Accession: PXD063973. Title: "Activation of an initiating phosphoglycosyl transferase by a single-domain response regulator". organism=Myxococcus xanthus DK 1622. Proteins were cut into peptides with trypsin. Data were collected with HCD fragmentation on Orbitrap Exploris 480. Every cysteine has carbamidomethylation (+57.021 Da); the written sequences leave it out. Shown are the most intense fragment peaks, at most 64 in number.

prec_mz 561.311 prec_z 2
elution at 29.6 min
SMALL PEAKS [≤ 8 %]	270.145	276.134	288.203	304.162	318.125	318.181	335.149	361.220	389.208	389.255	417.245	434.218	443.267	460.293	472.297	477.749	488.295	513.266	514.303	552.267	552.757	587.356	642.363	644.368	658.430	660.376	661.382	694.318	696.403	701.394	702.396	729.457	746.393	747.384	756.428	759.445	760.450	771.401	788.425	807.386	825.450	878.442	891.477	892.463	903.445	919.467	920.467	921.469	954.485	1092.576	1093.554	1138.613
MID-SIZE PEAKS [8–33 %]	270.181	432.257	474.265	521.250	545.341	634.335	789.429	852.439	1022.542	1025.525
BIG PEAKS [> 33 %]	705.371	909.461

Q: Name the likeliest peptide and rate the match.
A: VLGFALSVCR, probability 0.99

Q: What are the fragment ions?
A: 270.181: b3, 276.134: int GFA, 318.125: y2-NH3, 318.181: int LGF, 335.149: y2, 389.255: a4, 417.245: b4, 434.218: y3, 521.250: y4, 634.335: y5, 705.371: y6, 852.439: y7, 909.461: y8, 1022.542: y9
Looks chimeric with: TLRPLDEEAILASVR/3 at m/z 561.65, with 361.220: y3, 432.257: y4, 545.341: y5, 696.403: b6, 729.457: y7, 825.450: b7, 954.485: b8, 1025.525: b9, 1138.613: b10